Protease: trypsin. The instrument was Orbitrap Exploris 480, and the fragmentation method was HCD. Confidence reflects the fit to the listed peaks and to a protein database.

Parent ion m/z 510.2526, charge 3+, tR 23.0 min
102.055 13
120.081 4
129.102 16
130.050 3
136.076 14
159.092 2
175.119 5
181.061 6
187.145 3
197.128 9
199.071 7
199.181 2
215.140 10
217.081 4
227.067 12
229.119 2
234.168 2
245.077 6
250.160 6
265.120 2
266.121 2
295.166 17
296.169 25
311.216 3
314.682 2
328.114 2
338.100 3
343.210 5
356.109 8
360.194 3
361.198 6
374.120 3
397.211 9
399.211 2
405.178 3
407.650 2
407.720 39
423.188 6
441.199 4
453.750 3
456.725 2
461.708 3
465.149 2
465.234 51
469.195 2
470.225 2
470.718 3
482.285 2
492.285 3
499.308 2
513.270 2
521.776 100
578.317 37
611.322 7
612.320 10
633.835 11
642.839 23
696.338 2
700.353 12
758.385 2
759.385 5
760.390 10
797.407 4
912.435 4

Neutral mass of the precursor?
Subtract 1.00728 from the m/z and multiply the result by 3: 1527.736 Da.

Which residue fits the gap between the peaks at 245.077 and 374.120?
It works out to 129.043, which fits glutamate (E) (residue mass 129.043).

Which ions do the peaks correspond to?
175.119 is y(1); 343.210 is y(3); 499.308 is y(4); 250.160 is y(4)^2; 314.682 is y(5)^2; 407.720 is y(6)^2; 465.234 is y(7)^2; 521.776 is y(8)^2; 578.317 is y(9)^2; 642.839 is y(10)^2; 700.353 is y(11)^2; 245.077 is b(2); 374.120 is b(3); 482.285 is y(4)-NH3; 611.322 is y(5)-NH3; 797.407 is y(6)-NH3; 912.435 is y(7)-NH3; 456.725 is y(7)-NH3^2; 633.835 is y(10)-H2O^2; 227.067 is b(2)-H2O; 356.109 is b(3)-H2O; 469.195 is b(4)-H2O; 102.055 is a(1); 217.081 is a(2); 229.119 is ID internal; 159.092 is imm W

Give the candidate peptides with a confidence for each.
  EDEIIDWERPAR, 99%